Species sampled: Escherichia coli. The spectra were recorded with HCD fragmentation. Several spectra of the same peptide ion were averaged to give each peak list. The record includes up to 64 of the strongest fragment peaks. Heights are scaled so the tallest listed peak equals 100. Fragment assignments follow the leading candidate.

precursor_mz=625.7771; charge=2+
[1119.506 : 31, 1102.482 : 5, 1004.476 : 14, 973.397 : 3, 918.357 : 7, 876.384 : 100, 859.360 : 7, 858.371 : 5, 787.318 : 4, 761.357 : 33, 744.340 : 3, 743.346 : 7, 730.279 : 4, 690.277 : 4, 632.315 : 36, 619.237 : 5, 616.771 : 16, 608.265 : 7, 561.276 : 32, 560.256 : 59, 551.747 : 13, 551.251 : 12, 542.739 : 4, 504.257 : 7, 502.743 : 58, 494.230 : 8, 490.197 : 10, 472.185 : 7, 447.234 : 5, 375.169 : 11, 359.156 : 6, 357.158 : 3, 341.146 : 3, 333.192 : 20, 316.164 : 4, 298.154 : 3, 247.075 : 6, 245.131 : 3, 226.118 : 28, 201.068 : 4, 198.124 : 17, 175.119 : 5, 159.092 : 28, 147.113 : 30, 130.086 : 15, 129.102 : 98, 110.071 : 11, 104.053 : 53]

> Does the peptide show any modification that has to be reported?
Yes, report deamidation on N2.

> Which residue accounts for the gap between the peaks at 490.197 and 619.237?
The spacing of 129.040 matches glutamate (E), whose residue mass is 129.043.

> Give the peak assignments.
147.113 -> y1+ +K; 333.192 -> y2+ +W; 447.234 -> y3+ +N; 504.257 -> y4+ +G; 561.276 -> y5+ +G; 632.315 -> y6+ +A; 761.357 -> y7+ +E; 876.384 -> y8+ +D; 1004.476 -> y9+ +K; 502.743 -> y9++; 1119.506 -> y10+ +N[+0.9840]; 560.256 -> y10++; 247.075 -> b2+ +MN[+0.9840]; 375.169 -> b3+ +K; 490.197 -> b4+ +D; 619.237 -> b5+ +E; 690.277 -> b6+ +A; 918.357 -> b9+ +GGN; 129.102 -> y1-H2O+; 130.086 -> y1-NH3+; 316.164 -> y2-NH3+; 743.346 -> y7-H2O+; 858.371 -> y8-H2O+; 859.360 -> y8-NH3+; 494.230 -> y9-NH3++; 1102.482 -> y10-NH3+; 551.251 -> y10-H2O++; 551.747 -> y10-NH3++; 357.158 -> b3-H2O+; 472.185 -> b4-H2O+; 616.771 -> precursor-H2O++; 359.156 -> internal-N[+0.9840]KD; 104.053 -> immonium M; 159.092 -> immonium W; 744.340 -> y7-H2O+ isotope

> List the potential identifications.
- MN[+0.9840]KDEAGGNWK - 99%